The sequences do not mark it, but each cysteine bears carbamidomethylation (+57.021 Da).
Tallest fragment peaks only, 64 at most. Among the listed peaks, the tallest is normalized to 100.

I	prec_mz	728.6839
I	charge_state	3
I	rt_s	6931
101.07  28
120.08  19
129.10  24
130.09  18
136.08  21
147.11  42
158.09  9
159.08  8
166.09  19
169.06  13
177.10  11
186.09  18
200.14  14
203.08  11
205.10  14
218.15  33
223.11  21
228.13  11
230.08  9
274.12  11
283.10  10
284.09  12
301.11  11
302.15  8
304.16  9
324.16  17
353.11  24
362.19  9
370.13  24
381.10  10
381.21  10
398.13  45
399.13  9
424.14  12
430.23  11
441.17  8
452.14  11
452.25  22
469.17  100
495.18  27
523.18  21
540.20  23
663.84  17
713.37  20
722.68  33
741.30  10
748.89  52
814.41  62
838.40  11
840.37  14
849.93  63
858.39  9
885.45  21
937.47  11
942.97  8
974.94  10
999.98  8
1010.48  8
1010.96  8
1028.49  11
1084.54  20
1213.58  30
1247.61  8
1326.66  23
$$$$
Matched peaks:
- 147.11: y1 +K
- 218.15: y2 +A
- 381.21: y3 +Y
- 452.25: y4 +A
- 362.19: y6 2+ +RD
- 838.40: y7 +D
- 937.47: y8 +V
- 1084.54: y9 +F
- 1213.58: y10 +E
- 1326.66: y11 +I
- 663.84: y11 2+
- 713.37: y12 2+ +V
- 748.89: y13 2+ +A
- 814.41: y14 2+ +M
- 849.93: y15 2+ +A
- 885.45: y16 2+ +A
- 999.98: y18 2+ +DN
- 1028.49: y19 2+ +G
- 186.09: b2 +QG
- 301.11: b3 +D
- 129.10: y1-H2O
- 130.09: y1-NH3
- 200.14: y2-H2O
- 169.06: b2-NH3
- 283.10: b3-H2O
- 284.09: b3-NH3
- 398.13: b4-NH3
- 469.17: b5-NH3
- 540.20: b6-NH3
- 741.30: b8-H2O
- 840.37: b9-H2O
- 974.94: b18-H2O 2+
- 1010.96: b19-NH3 2+
- 101.07: a1
- 158.09: a2
- 722.68: precursor-H2O 3+
- 203.08: int(AM)
- 230.08: int(DN)
- 274.12: int(AAM)
- 302.15: int(MAV)
- 120.08: imm. F
- 136.08: imm. Y
Candidates:
1. QGDNAAMAVIEFVDRDAYAK	99%
Elemental formula: C94H146N26O32S | Calculated monoisotopic mass: 2183.0317 Da | Explained intensity: 76% | Bonds covered: 18 of 19 | Measured neutral mass: 2183.030 Da

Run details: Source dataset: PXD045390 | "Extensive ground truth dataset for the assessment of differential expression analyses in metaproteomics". Enzyme: trypsin. Mass spectrometer Orbitrap Exploris 480, fragmentation HCD.